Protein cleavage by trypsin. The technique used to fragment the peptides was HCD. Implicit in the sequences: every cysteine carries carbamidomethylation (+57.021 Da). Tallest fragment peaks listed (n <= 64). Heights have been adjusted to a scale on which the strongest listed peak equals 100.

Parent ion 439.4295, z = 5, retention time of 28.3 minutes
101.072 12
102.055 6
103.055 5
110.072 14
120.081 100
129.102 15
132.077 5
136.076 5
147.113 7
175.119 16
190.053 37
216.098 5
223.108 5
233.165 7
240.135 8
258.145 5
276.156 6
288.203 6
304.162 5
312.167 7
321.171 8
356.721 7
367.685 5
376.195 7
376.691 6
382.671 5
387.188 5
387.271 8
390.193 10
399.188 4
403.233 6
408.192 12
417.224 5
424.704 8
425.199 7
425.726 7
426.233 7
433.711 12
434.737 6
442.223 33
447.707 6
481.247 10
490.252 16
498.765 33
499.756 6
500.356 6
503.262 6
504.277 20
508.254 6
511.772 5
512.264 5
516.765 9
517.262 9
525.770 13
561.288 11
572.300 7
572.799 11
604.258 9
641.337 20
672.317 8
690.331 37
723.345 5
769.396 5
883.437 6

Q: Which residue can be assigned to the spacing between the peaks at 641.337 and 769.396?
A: The interval measures 128.059 and matches glutamine (Q), residue mass 128.059.

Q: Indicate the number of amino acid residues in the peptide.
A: Length: 18 residues.

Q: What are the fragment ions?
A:
ion	m/z
y1 +R	175.12
y2 +E	304.16
y3 +V	403.23
y4 +T	504.28
y5 +H	641.34
y5^2	321.17
y6 +Q	769.40
y7 +N	883.44
y7^2	442.22
y8^2 +I	498.77
y9^2 +F	572.30
b2 +EK	258.15
b8^2	490.25
b9^2 +A	525.77
y5-18^2	312.17
y6-18^2	376.20
y6-17^2	376.69
y7-17^2	433.71
b2-18	240.14
b8-18^2	481.25
b9-18^2	516.77
b9-17^2	517.26
a1	102.06
int SQ	216.10
int FINQ	503.26
Imm-Q	101.07
Imm-H	110.07
Imm-F	120.08
y9^2 M+1	572.80

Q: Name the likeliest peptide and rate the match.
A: EKQQHLSQAFINQHTVER, confident, 99%

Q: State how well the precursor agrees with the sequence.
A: We calculate m/z 439.4290, so the error is +1.1 ppm.

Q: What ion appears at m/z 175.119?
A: The ion at m/z 175.119 is y1, corresponding to the last residue (R), charge 1+.